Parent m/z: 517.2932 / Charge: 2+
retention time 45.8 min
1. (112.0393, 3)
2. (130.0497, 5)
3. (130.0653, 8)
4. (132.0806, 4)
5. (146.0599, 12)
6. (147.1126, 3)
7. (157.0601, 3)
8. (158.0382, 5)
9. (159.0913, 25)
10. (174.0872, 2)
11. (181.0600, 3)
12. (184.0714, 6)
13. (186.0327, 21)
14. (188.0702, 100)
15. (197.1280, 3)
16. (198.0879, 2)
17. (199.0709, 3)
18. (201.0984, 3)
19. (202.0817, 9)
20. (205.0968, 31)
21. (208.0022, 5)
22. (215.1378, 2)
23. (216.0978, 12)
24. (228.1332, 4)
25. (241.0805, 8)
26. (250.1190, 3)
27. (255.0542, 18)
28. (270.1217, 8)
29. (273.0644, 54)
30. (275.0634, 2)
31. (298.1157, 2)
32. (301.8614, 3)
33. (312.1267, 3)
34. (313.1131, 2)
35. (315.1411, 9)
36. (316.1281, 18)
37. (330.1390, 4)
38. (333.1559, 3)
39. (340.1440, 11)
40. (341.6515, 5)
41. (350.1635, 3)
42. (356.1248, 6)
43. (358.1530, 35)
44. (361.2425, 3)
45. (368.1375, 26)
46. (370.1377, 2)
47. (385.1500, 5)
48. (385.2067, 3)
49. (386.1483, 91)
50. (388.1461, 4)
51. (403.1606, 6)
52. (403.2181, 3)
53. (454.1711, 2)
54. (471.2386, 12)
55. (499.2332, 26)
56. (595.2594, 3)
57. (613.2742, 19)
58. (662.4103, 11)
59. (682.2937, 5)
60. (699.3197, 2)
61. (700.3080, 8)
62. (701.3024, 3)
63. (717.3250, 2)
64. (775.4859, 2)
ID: (ac)-SEISTLTIK
Confidence in the match: good, 90%
Other candidates: nothing close
Elemental formula: C45H80N10O17; Matched intensity: 5%; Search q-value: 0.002; Observed mass: 1032.572 Da; Residues the ladder does not order: S4-L6, T7-I8
Marked peaks:
1. (112.0393, 3) <none>
2. (130.0497, 5) <b1>
3. (130.0653, 8) <none>
4. (132.0806, 4) <none>
5. (146.0599, 12) <none>
6. (147.1126, 3) <y1>
7. (157.0601, 3) <none>
8. (158.0382, 5) <none>
9. (159.0913, 25) <none>
10. (174.0872, 2) <none>
11. (181.0600, 3) <none>
12. (184.0714, 6) <none>
13. (186.0327, 21) <none>
14. (188.0702, 100) <none>
15. (197.1280, 3) <none>
16. (198.0879, 2) <none>
17. (199.0709, 3) <none>
18. (201.0984, 3) <none>
19. (202.0817, 9) <none>
20. (205.0968, 31) <none>
21. (208.0022, 5) <none>
22. (215.1378, 2) <none>
23. (216.0978, 12) <none>
24. (228.1332, 4) <none>
25. (241.0805, 8) <b2-H2O>
26. (250.1190, 3) <none>
27. (255.0542, 18) <none>
28. (270.1217, 8) <none>
29. (273.0644, 54) <none>
30. (275.0634, 2) <none>
31. (298.1157, 2) <none>
32. (301.8614, 3) <none>
33. (312.1267, 3) <none>
34. (313.1131, 2) <none>
35. (315.1411, 9) <none>
36. (316.1281, 18) <none>
37. (330.1390, 4) <none>
38. (333.1559, 3) <none>
39. (340.1440, 11) <none>
40. (341.6515, 5) <none>
41. (350.1635, 3) <none>
42. (356.1248, 6) <none>
43. (358.1530, 35) <none>
44. (361.2425, 3) <y3>
45. (368.1375, 26) <none>
46. (370.1377, 2) <none>
47. (385.1500, 5) <none>
48. (385.2067, 3) <none>
49. (386.1483, 91) <none>
50. (388.1461, 4) <none>
51. (403.1606, 6) <none>
52. (403.2181, 3) <none>
53. (454.1711, 2) <none>
54. (471.2386, 12) <none>
55. (499.2332, 26) <none>
56. (595.2594, 3) <none>
57. (613.2742, 19) <none>
58. (662.4103, 11) <y6>
59. (682.2937, 5) <none>
60. (699.3197, 2) <none>
61. (700.3080, 8) <none>
62. (701.3024, 3) <none>
63. (717.3250, 2) <none>
64. (775.4859, 2) <y7>

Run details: Digested with trypsin. Setup: Q Exactive, HCD.